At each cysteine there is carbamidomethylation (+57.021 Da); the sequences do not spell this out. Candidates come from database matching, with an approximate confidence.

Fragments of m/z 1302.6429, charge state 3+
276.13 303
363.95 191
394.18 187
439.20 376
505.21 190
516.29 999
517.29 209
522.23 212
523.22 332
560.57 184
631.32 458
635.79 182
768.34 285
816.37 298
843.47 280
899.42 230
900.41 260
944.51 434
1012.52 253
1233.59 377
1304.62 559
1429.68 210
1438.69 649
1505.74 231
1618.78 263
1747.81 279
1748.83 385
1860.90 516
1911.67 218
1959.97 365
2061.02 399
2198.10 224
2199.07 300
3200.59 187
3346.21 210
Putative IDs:
#1 QFYTYTLLPAESFFHTVLENSLACETLVDNNLR (90%)
Mods: only the fixed ones; Monoisotopic mass: 3904.8982 Da; Precursor error: +2.2 ppm; Bond coverage: 15 of 32; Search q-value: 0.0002; Species: Homo sapiens; Neutral mass: 3904.907 Da
What each peak is: 276.13 b2 | 439.20 b3 | 516.29 y4 | 522.23 b4-H2O | 523.22 b4-NH3 | 631.32 y5 | 843.47 y7 | 899.42 b7-H2O | 900.41 b7-NH3 | 944.51 y8 | 1012.52 b8-H2O | 1233.59 y10 | 1304.62 y11 | 1429.68 y25-H2O(2+) | 1438.69 y25(2+) | 1618.78 y14 | 1747.81 y15 | 1860.90 y16 | 1959.97 y17 | 2061.02 y18 | 2198.10 y19

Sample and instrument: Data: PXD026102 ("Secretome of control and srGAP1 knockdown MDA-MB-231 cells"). Species sampled: Homo sapiens. Experimental condition: strain: MDA-MB-231; material: conditioned medium (secretome); health: breast cancer; time: 48 h conditioning. Cleavage enzyme: trypsin. Data were collected on Q Exactive HF.